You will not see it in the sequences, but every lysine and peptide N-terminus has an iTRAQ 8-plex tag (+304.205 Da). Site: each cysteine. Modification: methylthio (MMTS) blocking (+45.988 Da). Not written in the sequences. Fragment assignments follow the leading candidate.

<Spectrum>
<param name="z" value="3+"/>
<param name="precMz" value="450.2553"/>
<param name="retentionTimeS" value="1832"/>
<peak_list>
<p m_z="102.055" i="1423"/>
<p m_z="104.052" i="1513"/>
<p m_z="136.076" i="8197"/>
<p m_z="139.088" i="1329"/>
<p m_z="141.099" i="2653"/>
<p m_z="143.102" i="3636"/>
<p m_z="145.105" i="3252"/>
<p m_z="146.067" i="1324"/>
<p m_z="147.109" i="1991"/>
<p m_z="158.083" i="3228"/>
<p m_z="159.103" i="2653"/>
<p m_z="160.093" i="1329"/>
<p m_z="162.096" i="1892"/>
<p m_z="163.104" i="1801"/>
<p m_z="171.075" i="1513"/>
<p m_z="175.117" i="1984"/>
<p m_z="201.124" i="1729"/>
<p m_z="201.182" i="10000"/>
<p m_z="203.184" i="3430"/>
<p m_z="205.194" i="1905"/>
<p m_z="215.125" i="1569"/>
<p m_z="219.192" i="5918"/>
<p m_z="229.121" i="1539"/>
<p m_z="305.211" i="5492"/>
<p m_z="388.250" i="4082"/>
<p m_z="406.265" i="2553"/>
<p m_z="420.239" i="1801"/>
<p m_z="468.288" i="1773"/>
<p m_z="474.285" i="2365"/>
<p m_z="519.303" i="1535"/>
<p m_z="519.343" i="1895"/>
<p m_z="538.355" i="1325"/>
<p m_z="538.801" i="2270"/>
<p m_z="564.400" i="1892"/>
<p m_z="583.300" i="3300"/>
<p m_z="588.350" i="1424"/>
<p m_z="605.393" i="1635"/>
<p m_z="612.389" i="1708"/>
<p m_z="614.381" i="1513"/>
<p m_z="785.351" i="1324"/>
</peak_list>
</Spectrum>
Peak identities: 102.055: imm(E), 175.117: y1, 305.211: intact tag
Top candidate: QQEELIER (prob. 0.20); QQEELLER (prob. 0.20); other (prob. 0.60)
These differ only by I and L, which have the same mass.

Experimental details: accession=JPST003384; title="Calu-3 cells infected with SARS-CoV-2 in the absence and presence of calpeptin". The sample was prepared from Homo sapiens. The study examines how the proteome of the human lung adenocarcinoma cell line Calu-3 changes on SARS-CoV-2 infection. Infection was done with and without calpeptin, a cysteine protease inhibitor that acts on the viral protease Mpro and on host cathepsin L and calpain. Each sample was fractionated, apparently by cation exchange, and the fractions were analysed by LC-MS/MS. Recorded for this sample: strain: Calu-3; material: cells. The enzyme used for digestion was trypsin. Source instrument: TripleTOF 5600.